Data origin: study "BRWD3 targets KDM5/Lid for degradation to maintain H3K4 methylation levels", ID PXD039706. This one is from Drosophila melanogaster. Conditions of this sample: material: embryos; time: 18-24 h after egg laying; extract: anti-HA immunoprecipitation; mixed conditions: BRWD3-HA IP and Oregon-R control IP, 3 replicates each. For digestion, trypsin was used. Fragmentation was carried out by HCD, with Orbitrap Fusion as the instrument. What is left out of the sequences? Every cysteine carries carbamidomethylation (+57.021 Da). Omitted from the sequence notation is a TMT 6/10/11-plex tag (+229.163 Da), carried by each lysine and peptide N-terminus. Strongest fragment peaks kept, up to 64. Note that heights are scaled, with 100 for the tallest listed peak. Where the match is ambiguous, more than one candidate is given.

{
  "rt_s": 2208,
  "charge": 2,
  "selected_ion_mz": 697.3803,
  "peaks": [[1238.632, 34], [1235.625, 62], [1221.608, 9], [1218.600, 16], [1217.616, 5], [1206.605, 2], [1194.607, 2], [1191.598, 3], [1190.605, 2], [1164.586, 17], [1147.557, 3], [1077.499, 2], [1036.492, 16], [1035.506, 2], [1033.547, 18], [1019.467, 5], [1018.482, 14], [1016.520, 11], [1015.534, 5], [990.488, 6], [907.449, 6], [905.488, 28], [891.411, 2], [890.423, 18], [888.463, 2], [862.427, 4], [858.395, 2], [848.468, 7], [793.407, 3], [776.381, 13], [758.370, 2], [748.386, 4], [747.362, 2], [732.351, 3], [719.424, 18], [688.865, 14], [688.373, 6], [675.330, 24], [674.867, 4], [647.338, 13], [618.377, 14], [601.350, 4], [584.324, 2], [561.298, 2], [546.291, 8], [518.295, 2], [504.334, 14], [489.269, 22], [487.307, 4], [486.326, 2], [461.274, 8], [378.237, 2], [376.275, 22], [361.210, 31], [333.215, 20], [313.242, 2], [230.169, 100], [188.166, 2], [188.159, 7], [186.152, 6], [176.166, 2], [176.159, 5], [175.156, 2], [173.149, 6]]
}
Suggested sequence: MQGETNQK (0.99)
Modified residues: only the fixed ones; Chemical formula: C52[13C]8H102N14[15N]2O19S; Theoretical neutral mass: 1392.7437 Da; Bond coverage: 7 of 7; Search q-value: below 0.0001; Residues whose order the peaks leave open: none
Fragment matches:
230.169  cleaved tag
333.215  a1
361.210  b1
376.275  y1
461.274  a2
486.326  y2-H2O
487.307  y2-NH3
489.269  b2
504.334  y2
518.295  a3
546.291  b3
601.350  y3-NH3
618.377  y3
647.338  a4
675.330  b4
688.373  p-H2O^2+
688.865  p-NH3^2+
719.424  y4
748.386  a5
758.370  b5-H2O
776.381  b5
848.468  y5
862.427  a6
888.463  y6-NH3
890.423  b6
905.488  y6
990.488  a7
1015.534  y7-H2O
1016.520  y7-NH3
1018.482  b7
1033.547  y7